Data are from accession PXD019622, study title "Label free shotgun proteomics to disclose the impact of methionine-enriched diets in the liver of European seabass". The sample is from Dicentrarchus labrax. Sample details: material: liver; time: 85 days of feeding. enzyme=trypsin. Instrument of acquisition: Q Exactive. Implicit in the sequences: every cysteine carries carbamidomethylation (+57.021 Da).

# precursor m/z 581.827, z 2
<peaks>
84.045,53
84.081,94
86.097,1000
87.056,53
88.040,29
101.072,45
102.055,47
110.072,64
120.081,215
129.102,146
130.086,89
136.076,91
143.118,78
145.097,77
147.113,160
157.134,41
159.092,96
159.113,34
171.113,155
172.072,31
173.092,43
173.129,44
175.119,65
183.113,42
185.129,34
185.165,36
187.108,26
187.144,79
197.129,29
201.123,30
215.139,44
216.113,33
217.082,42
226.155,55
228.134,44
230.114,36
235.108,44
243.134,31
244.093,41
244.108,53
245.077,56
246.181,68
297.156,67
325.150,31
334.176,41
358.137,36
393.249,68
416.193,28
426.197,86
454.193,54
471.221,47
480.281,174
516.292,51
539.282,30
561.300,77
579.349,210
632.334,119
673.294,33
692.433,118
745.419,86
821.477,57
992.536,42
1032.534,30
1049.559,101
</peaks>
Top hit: LGGNEIVSFVK, 99%
PTMs: none
Molecular formula: C53H87N13O16
Calculated mass: 1161.6394 Da
Backbone bonds with an ion: 10 of 10
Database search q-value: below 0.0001
Protein match: Dolichol-phosphate mannosyltransferase subunit 1 (A0A8P4GKU2)
Taxon: Dicentrarchus labrax
Precursor neutral mass: 1161.639 Da
Labelled peaks: 84.045: imm. E-H2O | 84.081: imm. K-NH3 | 86.097: imm. L/I | 87.056: imm. N | 102.055: imm. E | 120.081: imm. F | 129.102: y1-H2O | 130.086: y1-NH3 | 143.118: a2 | 147.113: y1 | 159.113: int(VS-CO) | 171.113: b2 | 172.072: int(GN) | 187.108: int(VS) | 215.139: int(EI-CO) | 228.134: b3 | 235.108: int(SF) | 243.134: int(EI) | 244.093: int(NE) | 246.181: y2 | 325.150: b4-NH3 | 334.176: int(VSF) | 358.137: int(GGNE) | 393.249: y3 | 454.193: b5-NH3 | 471.221: b5 | 480.281: y4 | 579.349: y5 | 692.433: y6 | 821.477: y7 | 992.536: y9 | 1032.534: y10-NH3 | 1049.559: y10
Probable co-eluting peptide: TAGWLAGELSR (2+, m/z 580.81): 173.092: b2 | 175.119: y1 | 230.114: b3 | 416.193: b4 | 561.300: y5 | 632.334: y6 | 745.419: y7